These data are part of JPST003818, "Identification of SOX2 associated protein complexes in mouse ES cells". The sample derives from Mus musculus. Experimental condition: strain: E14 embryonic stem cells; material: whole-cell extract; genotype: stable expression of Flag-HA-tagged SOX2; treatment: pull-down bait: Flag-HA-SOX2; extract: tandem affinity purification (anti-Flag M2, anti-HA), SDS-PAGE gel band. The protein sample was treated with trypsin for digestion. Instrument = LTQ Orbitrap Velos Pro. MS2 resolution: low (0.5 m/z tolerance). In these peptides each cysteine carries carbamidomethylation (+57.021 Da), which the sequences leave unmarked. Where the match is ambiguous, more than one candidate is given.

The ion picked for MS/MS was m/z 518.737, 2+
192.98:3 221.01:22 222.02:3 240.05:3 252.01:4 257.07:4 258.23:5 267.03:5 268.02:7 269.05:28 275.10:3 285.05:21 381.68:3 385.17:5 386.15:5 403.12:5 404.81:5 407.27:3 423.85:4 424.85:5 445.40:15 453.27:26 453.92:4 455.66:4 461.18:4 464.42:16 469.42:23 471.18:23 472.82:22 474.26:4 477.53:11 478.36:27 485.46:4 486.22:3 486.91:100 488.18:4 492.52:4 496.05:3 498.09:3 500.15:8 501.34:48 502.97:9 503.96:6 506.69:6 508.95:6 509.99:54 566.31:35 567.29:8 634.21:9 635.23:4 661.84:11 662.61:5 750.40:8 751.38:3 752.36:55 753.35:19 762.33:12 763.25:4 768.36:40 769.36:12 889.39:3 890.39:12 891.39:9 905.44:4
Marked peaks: y2-17 = 258.23, b2-18 = 267.03, y2 = 275.10, b2 = 285.05, y3-18 = 385.17, y3-17 = 386.15, y3 = 403.12, y6(2+) = 445.40, b3-18 = 453.27, b3 = 471.18, parent-18(2+) = 509.99, y4 = 566.31, y4 13C = 567.29, b4 = 634.21, b4 13C = 635.23, y5 = 752.36, y5 13C = 753.35, b5 = 762.33, b5 13C = 763.25, y6 = 889.39, b6 = 890.39
Peptide call: M(+15.99)HWYQQK
Assignment confidence: 0.90
Lower-ranked matches: MHW(+15.99)YQQK (prob. 0.05)
The fragments leave the site open.
Elemental formula: C47H65N13O12S
Calculated mass: 1035.4596 Da
Cleavages seen: 6 of 6
Peptide ends: one end was not made by the enzyme
Order not shown by the fragments: none